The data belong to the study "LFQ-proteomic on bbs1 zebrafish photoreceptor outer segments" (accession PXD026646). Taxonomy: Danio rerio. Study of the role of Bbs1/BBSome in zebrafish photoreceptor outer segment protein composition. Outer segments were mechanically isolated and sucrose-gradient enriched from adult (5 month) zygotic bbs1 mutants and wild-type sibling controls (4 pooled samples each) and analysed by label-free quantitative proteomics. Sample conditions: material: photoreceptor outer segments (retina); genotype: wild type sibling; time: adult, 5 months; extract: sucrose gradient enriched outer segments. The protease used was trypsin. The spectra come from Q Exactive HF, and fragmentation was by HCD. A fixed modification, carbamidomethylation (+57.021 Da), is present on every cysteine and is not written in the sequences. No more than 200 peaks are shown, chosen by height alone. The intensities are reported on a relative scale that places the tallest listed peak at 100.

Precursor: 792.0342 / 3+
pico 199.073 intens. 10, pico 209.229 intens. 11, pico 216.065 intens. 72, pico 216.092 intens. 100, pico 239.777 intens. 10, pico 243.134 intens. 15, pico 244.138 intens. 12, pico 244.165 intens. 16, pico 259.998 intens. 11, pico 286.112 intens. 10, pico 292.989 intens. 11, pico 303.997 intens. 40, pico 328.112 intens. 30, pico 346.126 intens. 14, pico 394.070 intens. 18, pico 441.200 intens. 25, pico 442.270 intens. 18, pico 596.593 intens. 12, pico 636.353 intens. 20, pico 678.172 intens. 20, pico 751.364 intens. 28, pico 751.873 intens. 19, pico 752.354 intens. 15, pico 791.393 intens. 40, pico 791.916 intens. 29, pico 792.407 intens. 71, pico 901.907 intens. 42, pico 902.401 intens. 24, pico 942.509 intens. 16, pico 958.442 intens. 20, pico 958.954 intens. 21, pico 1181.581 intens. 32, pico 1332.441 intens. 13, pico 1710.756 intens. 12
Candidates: {"ESELLSM[+15.9949]CQVDSTLEGHPTPK": "90%"}
Modifications: oxidation on M7
Chemical formula: C98H160N26O38S2
Precursor error: -0.9 ppm
Species: Danio rerio
Measured neutral mass: 2373.081 Da
Residues whose order the peaks leave open: E1-E3, S6-V10, D11-E15, G16-H17, P18-T19, P20-K21
Peak identities: 199.073 [b2-H2O], 244.165 [y2], 328.112 [b3-H2O], 346.126 [b3], 441.200 [b4-H2O], 442.270 [y4], 636.353 [y6], 901.907 [y16²⁺], 902.401 [y16²⁺ isotope], 958.442 [y17²⁺], 1181.581 [y11]